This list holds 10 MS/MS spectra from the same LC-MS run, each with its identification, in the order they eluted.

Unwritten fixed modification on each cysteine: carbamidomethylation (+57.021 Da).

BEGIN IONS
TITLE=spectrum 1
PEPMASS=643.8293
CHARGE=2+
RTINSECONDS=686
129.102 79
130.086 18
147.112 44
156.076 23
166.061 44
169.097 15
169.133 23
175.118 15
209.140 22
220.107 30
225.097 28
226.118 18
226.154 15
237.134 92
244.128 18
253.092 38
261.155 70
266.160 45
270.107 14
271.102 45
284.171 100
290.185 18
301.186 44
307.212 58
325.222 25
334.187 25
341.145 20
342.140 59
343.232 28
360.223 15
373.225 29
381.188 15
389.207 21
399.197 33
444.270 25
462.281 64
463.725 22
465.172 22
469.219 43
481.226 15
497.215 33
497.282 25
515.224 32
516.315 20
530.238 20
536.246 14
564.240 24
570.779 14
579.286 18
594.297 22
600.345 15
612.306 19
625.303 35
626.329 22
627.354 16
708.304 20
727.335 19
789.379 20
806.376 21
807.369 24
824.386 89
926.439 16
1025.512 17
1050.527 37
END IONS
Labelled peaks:
| m/z | ion |
|---|---|
| 147.112 | y1 |
| 343.232 | y3 |
| 1050.527 | y10 |
| 594.297 | y11(2+) |
| 237.134 | b2 |
| 807.369 | b8 |
| 570.779 | b11(2+) |
| 129.102 | y1-H2O |
| 130.086 | y1-NH3 |
| 325.222 | y3-H2O |
| 462.281 | y4-H2O |
| 209.140 | a2 |
Proposed peptide: VHNADAAQHPVK
Probability: 90%
Not ruled out: n/a
Modified residues: none
Calculated mass: 1285.6527 Da
Backbone bonds with an ion: 5 of 11
Protein match: E3 ubiquitin-protein ligase RAD18 (Rad18, Q9QXK2)
Protein positions: 116-127
Taxon: Mus musculus
Stretches of unproven order: N3-Q8, P10-V11

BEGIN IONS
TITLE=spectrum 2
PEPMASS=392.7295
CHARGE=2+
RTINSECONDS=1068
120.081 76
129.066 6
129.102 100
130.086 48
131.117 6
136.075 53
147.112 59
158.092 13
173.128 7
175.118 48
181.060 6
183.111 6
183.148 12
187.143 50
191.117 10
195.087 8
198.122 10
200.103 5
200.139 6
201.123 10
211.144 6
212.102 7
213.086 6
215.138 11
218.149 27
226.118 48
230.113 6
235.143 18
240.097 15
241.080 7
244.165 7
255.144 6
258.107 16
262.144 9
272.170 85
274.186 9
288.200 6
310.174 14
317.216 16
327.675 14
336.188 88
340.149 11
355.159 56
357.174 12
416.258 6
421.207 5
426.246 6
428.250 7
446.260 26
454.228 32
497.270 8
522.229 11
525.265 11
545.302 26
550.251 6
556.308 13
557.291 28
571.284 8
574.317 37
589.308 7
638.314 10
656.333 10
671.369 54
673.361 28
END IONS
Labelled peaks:
| m/z | ion |
|---|---|
| 147.112 | y1 |
| 218.149 | y2 |
| 317.216 | y3 |
| 446.260 | y4 |
| 574.317 | y5 |
| 671.369 | y6 |
| 336.188 | y6(2+) |
| 211.144 | b2 |
| 129.102 | y1-H2O |
| 130.086 | y1-NH3 |
| 200.139 | y2-H2O |
| 201.123 | y2-NH3 |
| 428.250 | y4-H2O |
| 556.308 | y5-H2O |
| 557.291 | y5-NH3 |
| 327.675 | y6-NH3(2+) |
| 183.148 | a2 |
| 355.159 | internal PQE |
| 357.174 | internal QEV |
| 454.228 | internal PQEV |
| 525.265 | internal PQEVA |
Proposed peptide: LPQEVAK
Probability: 99%
Not ruled out: n/a
Modified residues: none
Calculated mass: 783.4491 Da
Backbone bonds with an ion: 6 of 6
Protein match: Deoxynucleoside triphosphate triphosphohydrolase SAMHD1 (Samhd1, Q60710)
Protein positions: 518-524
Taxon: Mus musculus
Stretches of unproven order: none

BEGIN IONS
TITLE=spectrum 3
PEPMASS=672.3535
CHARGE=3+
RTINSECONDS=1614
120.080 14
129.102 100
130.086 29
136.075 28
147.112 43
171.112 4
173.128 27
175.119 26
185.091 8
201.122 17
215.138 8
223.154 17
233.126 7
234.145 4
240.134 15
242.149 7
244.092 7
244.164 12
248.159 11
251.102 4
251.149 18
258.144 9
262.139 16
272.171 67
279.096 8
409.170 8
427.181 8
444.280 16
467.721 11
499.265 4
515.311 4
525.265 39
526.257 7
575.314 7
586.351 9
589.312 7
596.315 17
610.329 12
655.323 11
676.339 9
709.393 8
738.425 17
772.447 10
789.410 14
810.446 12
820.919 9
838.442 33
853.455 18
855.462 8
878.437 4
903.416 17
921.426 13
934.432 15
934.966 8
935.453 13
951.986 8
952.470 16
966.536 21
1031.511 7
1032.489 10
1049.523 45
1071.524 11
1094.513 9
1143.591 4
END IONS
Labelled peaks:
| m/z | ion |
|---|---|
| 147.112 | y1 |
| 262.139 | y2 |
| 789.410 | y6 |
| 952.470 | y7 |
| 1049.523 | y8 |
| 525.265 | y8(2+) |
| 589.312 | y9(2+) |
| 499.265 | b4 |
| 596.315 | b5 |
| 709.393 | b6 |
| 838.442 | b7 |
| 966.536 | b8 |
| 934.966 | b15(2+) |
| 129.102 | y1-H2O |
| 130.086 | y1-NH3 |
| 935.453 | y7-NH3 |
| 1031.511 | y8-H2O |
| 1032.489 | y8-NH3 |
| 201.122 | a2 |
| 810.446 | a7 |
| 136.075 | imm. Y |
Proposed peptide: IDNRPLEKPYIREEDK
Probability: 99%
Not ruled out: n/a
Modified residues: none
Calculated mass: 2014.0484 Da
Backbone bonds with an ion: 9 of 15
Protein match: Protein PRRC2C (Prrc2c, Q3TLH4)
Protein positions: 1286-1301
Taxon: Mus musculus
Stretches of unproven order: I1-R4, I11-E14

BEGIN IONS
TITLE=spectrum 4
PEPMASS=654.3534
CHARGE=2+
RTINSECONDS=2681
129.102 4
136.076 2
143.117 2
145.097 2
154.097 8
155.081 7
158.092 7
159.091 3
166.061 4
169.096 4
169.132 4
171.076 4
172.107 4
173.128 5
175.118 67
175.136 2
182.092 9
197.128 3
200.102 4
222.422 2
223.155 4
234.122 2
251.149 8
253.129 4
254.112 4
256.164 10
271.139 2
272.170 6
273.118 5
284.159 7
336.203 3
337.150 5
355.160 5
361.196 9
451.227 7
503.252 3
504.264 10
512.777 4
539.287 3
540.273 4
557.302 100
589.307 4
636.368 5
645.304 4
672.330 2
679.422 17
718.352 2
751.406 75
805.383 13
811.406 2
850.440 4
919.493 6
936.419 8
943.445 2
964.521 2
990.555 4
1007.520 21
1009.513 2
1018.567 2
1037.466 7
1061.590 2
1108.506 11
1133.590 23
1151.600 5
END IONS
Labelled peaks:
| m/z | ion |
|---|---|
| 175.118 | y1 |
| 557.302 | y5 |
| 672.330 | y6 |
| 512.777 | y9(2+) |
| 171.076 | b2 |
| 284.159 | b3 |
| 751.406 | b7 |
| 919.493 | b9 |
| 1018.567 | b10 |
| 1133.590 | b11 |
| 158.092 | y1-NH3 |
| 273.118 | y2-NH3 |
| 539.287 | y5-H2O |
| 540.273 | y5-NH3 |
| 811.406 | y7-NH3 |
| 1007.520 | y9-NH3 |
| 504.264 | y9-NH3(2+) |
| 256.164 | a3 |
| 169.096 | internal PA |
| 169.132 | internal PV-CO |
| 197.128 | internal PV |
Proposed peptide: (ac)-AGLPVRDPAVDR
Probability: 99%
Not ruled out: n/a
Modified residues: acetylation on the N-terminus
Calculated mass: 1306.6993 Da
Backbone bonds with an ion: 7 of 11
Protein match: Cleavage stimulation factor subunit 2 (Cstf2, Q8BIQ5)
Protein positions: 2-13
Taxon: Mus musculus
Stretches of unproven order: A1-G2, P4-R6, P8-A9
Probably mixed in: QAATMSEVEWR/2 at m/z 654.30, with b2 200.102, b3 271.139, y2 361.196, y4 589.307, y5 718.352, y6 805.383, y7 936.419, y8 1037.466, y9 1108.506

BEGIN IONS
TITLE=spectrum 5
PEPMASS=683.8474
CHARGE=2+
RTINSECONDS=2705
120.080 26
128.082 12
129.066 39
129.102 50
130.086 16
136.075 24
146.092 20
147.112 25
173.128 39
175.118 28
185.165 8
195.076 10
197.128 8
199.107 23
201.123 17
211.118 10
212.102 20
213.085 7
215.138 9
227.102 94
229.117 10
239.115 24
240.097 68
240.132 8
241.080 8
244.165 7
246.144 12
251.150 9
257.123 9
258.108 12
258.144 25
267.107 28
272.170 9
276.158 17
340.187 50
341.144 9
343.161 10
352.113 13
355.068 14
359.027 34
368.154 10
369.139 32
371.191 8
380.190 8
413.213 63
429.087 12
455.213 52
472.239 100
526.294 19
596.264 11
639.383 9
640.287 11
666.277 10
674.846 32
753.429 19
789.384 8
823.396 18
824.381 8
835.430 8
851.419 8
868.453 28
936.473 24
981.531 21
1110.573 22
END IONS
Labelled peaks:
| m/z | ion |
|---|---|
| 147.112 | y1 |
| 276.158 | y2 |
| 413.213 | y3 |
| 526.294 | y4 |
| 639.383 | y5 |
| 753.429 | y6 |
| 868.453 | y7 |
| 981.531 | y8 |
| 1110.573 | y9 |
| 257.123 | b2 |
| 129.102 | y1-H2O |
| 130.086 | y1-NH3 |
| 258.144 | y2-H2O |
| 851.419 | y7-NH3 |
| 239.115 | b2-H2O |
| 240.097 | b2-NH3 |
| 368.154 | b3-H2O |
| 369.139 | b3-NH3 |
| 596.264 | b5-H2O |
| 823.396 | b7-H2O |
| 824.381 | b7-NH3 |
| 936.473 | b8-H2O |
| 674.846 | precursor-H2O(2+) |
| 343.161 | internal LDN |
| 371.191 | internal QEL |
| 380.190 | internal LHE |
Proposed peptide: QQELDNLLHEK
Probability: 99%
Not ruled out: n/a
Modified residues: none
Calculated mass: 1365.6888 Da
Backbone bonds with an ion: 9 of 10
Protein match: Transducin beta-like protein 3 (Tbl3, Q8C4J7)
Protein positions: 654-664
Taxon: Mus musculus
Stretches of unproven order: none

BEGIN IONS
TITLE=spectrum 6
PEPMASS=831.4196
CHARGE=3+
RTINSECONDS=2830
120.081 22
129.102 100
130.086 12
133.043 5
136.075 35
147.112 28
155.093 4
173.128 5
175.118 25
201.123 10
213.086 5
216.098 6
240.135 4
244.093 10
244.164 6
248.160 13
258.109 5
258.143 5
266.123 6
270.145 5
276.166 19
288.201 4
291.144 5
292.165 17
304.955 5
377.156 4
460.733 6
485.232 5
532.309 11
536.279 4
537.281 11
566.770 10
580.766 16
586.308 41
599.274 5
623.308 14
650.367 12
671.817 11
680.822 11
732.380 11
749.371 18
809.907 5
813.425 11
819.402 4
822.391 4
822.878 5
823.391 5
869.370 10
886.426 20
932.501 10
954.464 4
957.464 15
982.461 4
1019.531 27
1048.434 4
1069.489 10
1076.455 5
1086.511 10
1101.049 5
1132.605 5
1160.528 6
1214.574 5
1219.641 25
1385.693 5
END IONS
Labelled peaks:
| m/z | ion |
|---|---|
| 147.112 | y1 |
| 248.160 | y2 |
| 532.309 | y5 |
| 732.380 | y7 |
| 932.501 | y9 |
| 1019.531 | y10 |
| 1132.605 | y11 |
| 1219.641 | y12 |
| 1101.049 | y20(2+) |
| 292.165 | b2 |
| 1160.528 | b9 |
| 580.766 | b9(2+) |
| 680.822 | b11(2+) |
| 129.102 | y1-H2O |
| 130.086 | y1-NH3 |
| 258.143 | y5-NH3(2+) |
| 671.817 | b11-H2O(2+) |
| 258.109 | internal AEG |
| 136.075 | imm. Y |
Proposed peptide: YKTEKEEDHISISSLAEGNITK
Probability: 90%
Not ruled out: n/a
Modified residues: none
Calculated mass: 2491.2442 Da
Backbone bonds with an ion: 10 of 21
Protein match: X-ray repair cross-complementing protein 5 (Xrcc5, P27641)
Protein positions: 568-589
Taxon: Mus musculus
Stretches of unproven order: Y1-K2, T3-H9, S14-L15, A16-E17, G18-I20

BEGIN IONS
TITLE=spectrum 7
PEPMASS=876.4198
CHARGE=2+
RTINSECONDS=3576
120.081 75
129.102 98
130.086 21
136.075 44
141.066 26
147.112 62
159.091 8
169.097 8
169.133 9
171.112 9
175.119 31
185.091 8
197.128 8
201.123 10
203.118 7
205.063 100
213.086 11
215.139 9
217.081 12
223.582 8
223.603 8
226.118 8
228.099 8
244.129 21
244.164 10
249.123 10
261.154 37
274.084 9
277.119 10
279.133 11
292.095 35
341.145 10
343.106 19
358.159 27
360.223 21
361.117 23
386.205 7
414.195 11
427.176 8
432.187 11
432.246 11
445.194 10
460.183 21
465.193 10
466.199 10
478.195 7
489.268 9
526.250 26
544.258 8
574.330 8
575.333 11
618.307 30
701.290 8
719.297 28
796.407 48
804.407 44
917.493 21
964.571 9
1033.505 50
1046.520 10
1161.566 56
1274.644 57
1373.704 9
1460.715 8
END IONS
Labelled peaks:
| m/z | ion |
|---|---|
| 147.112 | y1 |
| 261.154 | y2 |
| 360.223 | y3 |
| 489.268 | y4 |
| 618.307 | y5 |
| 804.407 | y7 |
| 917.493 | y8 |
| 1161.566 | y10 |
| 1274.644 | y11 |
| 1373.704 | y12 |
| 205.063 | b2 |
| 292.095 | b3 |
| 478.195 | b5 |
| 129.102 | y1-H2O |
| 130.086 | y1-NH3 |
| 244.129 | y2-NH3 |
| 141.066 | b2-CH4SO |
| 228.099 | b3-CH4SO |
| 274.084 | b3-H2O |
| 361.117 | b4-H2O |
| 414.195 | b5-CH4SO |
| 460.183 | b5-H2O |
| 201.123 | internal IS |
| 358.159 | internal IDE |
| 445.194 | internal DEIS |
Proposed peptide: M(ox)GSSVIDEISVEEVNK
Probability: 99%
Not ruled out: n/a
Modified residues: oxidation on M1
Calculated mass: 1750.8295 Da
Backbone bonds with an ion: 12 of 15
Protein match: Structural maintenance of chromosomes protein 4 (Smc4, Q8CG47)
Protein positions: 761-776
Taxon: Mus musculus
Stretches of unproven order: M1-G2, D7-E8, S10-V11

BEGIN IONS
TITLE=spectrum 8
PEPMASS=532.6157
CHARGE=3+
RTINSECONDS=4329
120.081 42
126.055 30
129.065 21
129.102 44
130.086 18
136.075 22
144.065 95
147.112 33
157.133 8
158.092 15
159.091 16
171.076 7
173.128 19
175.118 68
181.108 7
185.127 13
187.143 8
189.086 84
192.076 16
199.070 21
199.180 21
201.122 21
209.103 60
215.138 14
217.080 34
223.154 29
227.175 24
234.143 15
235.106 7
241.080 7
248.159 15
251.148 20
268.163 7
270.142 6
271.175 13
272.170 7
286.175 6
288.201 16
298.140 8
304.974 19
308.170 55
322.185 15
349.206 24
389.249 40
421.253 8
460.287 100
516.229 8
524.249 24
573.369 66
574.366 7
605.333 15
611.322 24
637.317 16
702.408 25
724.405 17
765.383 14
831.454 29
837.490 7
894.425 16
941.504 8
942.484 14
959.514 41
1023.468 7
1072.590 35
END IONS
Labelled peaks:
| m/z | ion |
|---|---|
| 175.118 | y1 |
| 288.201 | y2 |
| 389.249 | y3 |
| 460.287 | y4 |
| 573.369 | y5 |
| 702.408 | y6 |
| 831.454 | y7 |
| 959.514 | y8 |
| 1072.590 | y9 |
| 605.333 | y10(2+) |
| 217.080 | b2 |
| 524.249 | b5 |
| 765.383 | b7 |
| 894.425 | b8 |
| 1023.468 | b9 |
| 158.092 | y1-NH3 |
| 271.175 | y2-NH3 |
| 941.504 | y8-H2O |
| 942.484 | y8-NH3 |
| 199.070 | b2-H2O |
| 298.140 | b3-H2O |
| 189.086 | a2 |
| 157.133 | internal LA-CO |
| 173.128 | internal TV-CO |
| 181.108 | internal AH-CO |
| 185.127 | internal LA |
| 187.143 | internal TL-CO |
| 201.122 | internal TV |
| 209.103 | internal AH |
| 215.138 | internal TL |
| 223.154 | internal HI-CO |
| 251.148 | internal HI |
| 268.163 | internal LAT-H2O |
| 286.175 | internal LAT |
| 308.170 | internal VAH |
| 322.185 | internal AHI |
| 421.253 | internal VAHI |
Proposed peptide: DTVAHIQEELATLR
Probability: 99%
Not ruled out: n/a
Modified residues: none
Calculated mass: 1594.8315 Da
Backbone bonds with an ion: 11 of 13
Stretches of unproven order: D1-T2, V3-A4

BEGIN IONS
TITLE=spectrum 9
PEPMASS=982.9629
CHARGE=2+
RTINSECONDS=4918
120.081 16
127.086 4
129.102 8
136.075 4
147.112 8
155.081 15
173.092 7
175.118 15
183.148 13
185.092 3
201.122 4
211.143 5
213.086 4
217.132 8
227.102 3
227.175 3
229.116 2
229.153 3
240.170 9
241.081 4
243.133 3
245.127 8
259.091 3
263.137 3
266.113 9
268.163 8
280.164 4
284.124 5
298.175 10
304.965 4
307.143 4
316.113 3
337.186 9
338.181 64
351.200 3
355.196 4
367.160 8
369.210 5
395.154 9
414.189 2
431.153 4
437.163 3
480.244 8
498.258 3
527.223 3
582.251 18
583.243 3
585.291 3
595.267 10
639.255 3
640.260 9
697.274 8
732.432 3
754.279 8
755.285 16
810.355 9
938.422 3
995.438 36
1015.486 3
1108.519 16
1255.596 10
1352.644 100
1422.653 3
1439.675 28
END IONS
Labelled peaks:
| m/z | ion |
|---|---|
| 175.118 | y1 |
| 338.181 | y2 |
| 582.251 | y4 |
| 697.274 | y5 |
| 810.355 | y6 |
| 938.422 | y7 |
| 995.438 | y8 |
| 1108.519 | y9 |
| 1255.596 | y10 |
| 1352.644 | y11 |
| 1439.675 | y12 |
| 259.091 | b2 |
| 316.113 | b3 |
| 1422.653 | y12-NH3 |
| 241.081 | b2-H2O |
| 395.154 | b4-H2O |
| 595.267 | b6-H2O |
| 127.086 | internal GP-CO |
| 155.081 | internal GP |
| 183.148 | internal PL-CO |
| 185.092 | internal SP |
| 201.122 | internal LS |
| 211.143 | internal PL |
| 217.132 | internal PF-CO |
| 229.116 | internal LD |
| 245.127 | internal PF |
| 266.113 | internal EGP-H2O |
| 268.163 | internal GPL |
| 280.164 | internal PLS-H2O |
| 284.124 | internal EGP |
| 298.175 | internal PLS |
| 355.196 | internal GPLS |
| 120.081 | imm. F |
| 136.075 | imm. Y |
Proposed peptide: EEGPLSPFLGQLDEDYR
Probability: 99%
Not ruled out: n/a
Modified residues: none
Calculated mass: 1963.9163 Da
Backbone bonds with an ion: 13 of 16
Protein match: Zinc finger protein 318 (Znf318, Q99PP2)
Protein positions: 241-257
Taxon: Mus musculus
Stretches of unproven order: P4-L5, E14-D15

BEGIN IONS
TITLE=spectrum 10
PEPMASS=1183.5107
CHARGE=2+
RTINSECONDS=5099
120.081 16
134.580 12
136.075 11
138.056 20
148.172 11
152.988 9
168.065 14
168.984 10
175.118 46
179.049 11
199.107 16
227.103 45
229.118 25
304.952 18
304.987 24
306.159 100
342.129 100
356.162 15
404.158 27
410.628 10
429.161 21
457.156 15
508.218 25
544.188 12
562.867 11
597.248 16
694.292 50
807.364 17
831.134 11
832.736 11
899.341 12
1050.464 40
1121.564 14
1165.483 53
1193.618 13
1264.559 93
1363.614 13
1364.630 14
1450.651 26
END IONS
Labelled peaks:
| m/z | ion |
|---|---|
| 175.118 | y1 |
| 306.159 | y2 |
| 508.218 | y4 |
| 694.292 | y5 |
| 807.364 | y6 |
| 1050.464 | y8 |
| 1165.483 | y9 |
| 1264.559 | y10 |
| 1363.614 | y11 |
| 1450.651 | y12 |
| 404.158 | y3-NH3 |
| 199.107 | internal PE-CO |
| 227.103 | internal PE |
| 229.118 | internal ID |
| 342.129 | internal DPE |
| 429.161 | internal PEDS |
| 457.156 | internal DPED |
Proposed peptide: CVIDPEDSSVVDNELWSDMR
Probability: 90%
Not ruled out: n/a
Modified residues: only the fixed ones
Calculated mass: 2365.0202 Da
Backbone bonds with an ion: 10 of 19
Protein match: Pericentriolar material 1 protein (Pcm1, Q9R0L6)
Protein positions: 806-825
Taxon: Mus musculus
Stretches of unproven order: C1-S8, N13-E14, S17-D18

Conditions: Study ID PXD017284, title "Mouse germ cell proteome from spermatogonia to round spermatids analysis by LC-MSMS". The sample was taken from Mus musculus. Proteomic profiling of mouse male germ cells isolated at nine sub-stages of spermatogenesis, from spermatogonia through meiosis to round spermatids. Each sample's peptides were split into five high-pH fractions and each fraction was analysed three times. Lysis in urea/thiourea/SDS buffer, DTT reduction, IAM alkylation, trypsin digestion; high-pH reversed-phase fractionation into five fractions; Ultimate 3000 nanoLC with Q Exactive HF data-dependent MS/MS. Conditions of this sample: material: male germ cells; fraction: fraction 1. Digest: trypsin. Mass spectrometer Q Exactive HF, fragmentation HCD.